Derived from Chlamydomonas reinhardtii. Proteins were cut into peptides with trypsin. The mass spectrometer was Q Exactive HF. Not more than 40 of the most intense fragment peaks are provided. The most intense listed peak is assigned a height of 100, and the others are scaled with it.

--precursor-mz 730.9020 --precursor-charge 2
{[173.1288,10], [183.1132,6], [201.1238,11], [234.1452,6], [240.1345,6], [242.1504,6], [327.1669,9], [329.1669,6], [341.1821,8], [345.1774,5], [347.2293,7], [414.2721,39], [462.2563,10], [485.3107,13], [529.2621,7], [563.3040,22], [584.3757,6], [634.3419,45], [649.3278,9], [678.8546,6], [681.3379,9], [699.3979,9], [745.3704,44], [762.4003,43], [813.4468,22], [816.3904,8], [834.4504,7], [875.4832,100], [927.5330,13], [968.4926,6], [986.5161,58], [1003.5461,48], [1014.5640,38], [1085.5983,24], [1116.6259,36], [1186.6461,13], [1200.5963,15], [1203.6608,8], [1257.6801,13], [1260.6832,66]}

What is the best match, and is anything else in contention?
VTGSLQLQATDLSK
Assignment confidence: very strong

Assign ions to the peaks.
173.1288: a2+
183.1132: b2-H2O+
201.1238: b2+
234.1452: y2+
240.1345: b3-H2O+
242.1504: internal LQ
327.1669: b4-H2O+
345.1774: b4+
347.2293: y3+
462.2563: y4+
563.3040: y5+
634.3419: y6+
699.3979: b7+
745.3704: y7-NH3+
762.4003: y7+
875.4832: y8+
986.5161: y9-NH3+
1003.5461: y9+
1116.6259: y10+
1203.6608: y11+
1260.6832: y12+

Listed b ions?
b2, b4 and b7.

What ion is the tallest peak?
m/z 875.4832 is identified as y8+, representing the last 8 residues (LQATDLSK), charge 1+.

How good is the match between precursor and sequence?
By calculation the m/z is 730.9014, which means an error of +0.8 ppm.

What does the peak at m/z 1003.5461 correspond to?
m/z 1003.5461 is assigned as y9+, that is, the last 9 residues (QLQATDLSK), charge 1+.